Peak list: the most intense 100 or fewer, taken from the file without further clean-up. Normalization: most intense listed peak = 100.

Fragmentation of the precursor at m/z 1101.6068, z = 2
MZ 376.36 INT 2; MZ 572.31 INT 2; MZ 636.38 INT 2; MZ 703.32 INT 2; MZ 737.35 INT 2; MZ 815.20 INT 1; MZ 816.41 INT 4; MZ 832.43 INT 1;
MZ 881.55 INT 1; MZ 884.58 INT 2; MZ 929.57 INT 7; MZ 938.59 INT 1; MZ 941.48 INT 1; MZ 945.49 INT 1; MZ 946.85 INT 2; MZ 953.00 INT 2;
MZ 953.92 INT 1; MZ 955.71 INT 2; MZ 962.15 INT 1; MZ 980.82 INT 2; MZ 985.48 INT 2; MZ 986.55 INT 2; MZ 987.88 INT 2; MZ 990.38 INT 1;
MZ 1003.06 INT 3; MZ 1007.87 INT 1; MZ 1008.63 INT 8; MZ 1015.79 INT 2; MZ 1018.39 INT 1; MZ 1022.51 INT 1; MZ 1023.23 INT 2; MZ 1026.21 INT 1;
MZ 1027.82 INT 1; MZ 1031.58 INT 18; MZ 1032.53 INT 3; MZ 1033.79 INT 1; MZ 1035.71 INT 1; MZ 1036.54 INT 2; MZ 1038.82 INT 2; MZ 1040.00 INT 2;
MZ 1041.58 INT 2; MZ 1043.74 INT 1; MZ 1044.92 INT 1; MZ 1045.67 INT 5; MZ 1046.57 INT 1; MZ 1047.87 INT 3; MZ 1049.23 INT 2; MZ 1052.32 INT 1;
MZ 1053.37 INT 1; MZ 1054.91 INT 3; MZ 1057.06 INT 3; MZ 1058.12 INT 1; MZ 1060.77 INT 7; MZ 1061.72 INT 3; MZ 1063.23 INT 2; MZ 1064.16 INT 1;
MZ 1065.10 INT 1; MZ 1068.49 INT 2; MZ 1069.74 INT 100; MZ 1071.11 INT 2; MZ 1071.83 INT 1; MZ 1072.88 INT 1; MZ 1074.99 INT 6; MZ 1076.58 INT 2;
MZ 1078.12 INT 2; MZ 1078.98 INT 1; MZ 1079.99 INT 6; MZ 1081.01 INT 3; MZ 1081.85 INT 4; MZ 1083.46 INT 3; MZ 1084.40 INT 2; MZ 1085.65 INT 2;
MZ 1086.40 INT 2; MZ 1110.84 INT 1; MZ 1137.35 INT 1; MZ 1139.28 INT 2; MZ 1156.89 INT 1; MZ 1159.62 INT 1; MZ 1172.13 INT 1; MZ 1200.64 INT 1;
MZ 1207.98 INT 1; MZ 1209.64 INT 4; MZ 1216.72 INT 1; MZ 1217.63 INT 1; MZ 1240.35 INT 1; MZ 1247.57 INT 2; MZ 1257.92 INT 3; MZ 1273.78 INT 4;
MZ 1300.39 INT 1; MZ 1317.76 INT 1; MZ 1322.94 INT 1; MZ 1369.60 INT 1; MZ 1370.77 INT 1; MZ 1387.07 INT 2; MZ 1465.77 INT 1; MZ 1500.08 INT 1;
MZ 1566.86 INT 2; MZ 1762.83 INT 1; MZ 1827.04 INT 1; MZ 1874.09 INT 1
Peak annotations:
mz,ion
376.36,y1+
884.58,y5+
955.71,y6+
1273.78,y10+
1387.07,y11+
572.31,b3+
703.32,b4+
816.41,b5+
929.57,b6+
986.55,b7+
1085.65,y7-NH3+
1083.46,b9-NH3+
1084.40,b9-NH3+ M+1
First choice: [+229.1629]-VNEMIIGGGM[+15.9949]AFTFLK[+229.1629] - 90%
Modifications: a TMT 6/10/11-plex tag on the N-terminus, oxidation on M10 and a TMT 6/10/11-plex tag on K16; Elemental formula: C95[13C]8H166N20[15N]2O26S2; Calculated mass: 2201.1994 Da; Precursor error: -0.2 ppm; Matched intensity: 12%; Backbone bonds with an ion: 8 of 15; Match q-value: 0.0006; Neutral mass: 2201.199 Da

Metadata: The sample was obtained from Homo sapiens. Sample conditions: material: cells; health: high grade serous ovarian cancer; extract: acetyl-lysine peptide enrichment (acetylome); multiplexed conditions: cell line pairs (platinum-sensitive and resistant), carboplatin 8 h, 24 h or vehicle, plus bridge channel. The protease used was trypsin. The instrument was Orbitrap Fusion, and the fragmentation method was CID. MS2 resolution: low (0.5 m/z tolerance).